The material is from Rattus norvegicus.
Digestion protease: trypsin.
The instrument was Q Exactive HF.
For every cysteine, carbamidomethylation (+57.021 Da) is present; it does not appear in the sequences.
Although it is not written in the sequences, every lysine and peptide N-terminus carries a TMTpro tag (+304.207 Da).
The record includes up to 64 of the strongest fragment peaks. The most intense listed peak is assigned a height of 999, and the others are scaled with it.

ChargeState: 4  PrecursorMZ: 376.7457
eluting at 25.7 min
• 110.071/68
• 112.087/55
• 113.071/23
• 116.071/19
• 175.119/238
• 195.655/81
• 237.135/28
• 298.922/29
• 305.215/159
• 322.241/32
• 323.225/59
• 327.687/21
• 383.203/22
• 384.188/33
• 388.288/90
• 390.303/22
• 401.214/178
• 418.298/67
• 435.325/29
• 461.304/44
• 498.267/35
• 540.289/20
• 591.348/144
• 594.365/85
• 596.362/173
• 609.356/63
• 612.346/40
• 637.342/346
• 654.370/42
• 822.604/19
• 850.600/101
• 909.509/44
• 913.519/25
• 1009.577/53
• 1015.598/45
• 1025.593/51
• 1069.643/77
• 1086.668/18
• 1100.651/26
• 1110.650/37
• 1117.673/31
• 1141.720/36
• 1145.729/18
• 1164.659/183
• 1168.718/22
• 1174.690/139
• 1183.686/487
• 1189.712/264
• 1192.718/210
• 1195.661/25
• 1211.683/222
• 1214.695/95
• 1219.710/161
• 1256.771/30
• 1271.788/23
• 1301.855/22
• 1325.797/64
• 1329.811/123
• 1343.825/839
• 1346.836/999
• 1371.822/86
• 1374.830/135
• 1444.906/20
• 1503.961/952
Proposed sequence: IKPRPER - almost certain, 99%
Elemental formula: C55[13C]14H120N16[15N]4O16 | Precursor error: -0.4 ppm | Explained intensity: 30% | Backbone bonds with an ion: 4 of 6 | Neutral mass: 1502.954 Da | Order not fixed by the main ion series: P3-R4, P5-E6
Ion assignments: 175.119 y1 | 401.214 y3 | 654.370 y5 | 327.687 y5++ | 1086.668 y6 | 418.298 b1 | 850.600 b2 | 383.203 y3-H2O | 384.188 y3-NH3 | 540.289 y4-NH3 | 637.342 y5-NH3 | 1069.643 y6-NH3 | 390.303 a1 | 822.604 a2 | 1503.961 prec | 112.087 R-NH3 immonium | 305.215 cleaved tag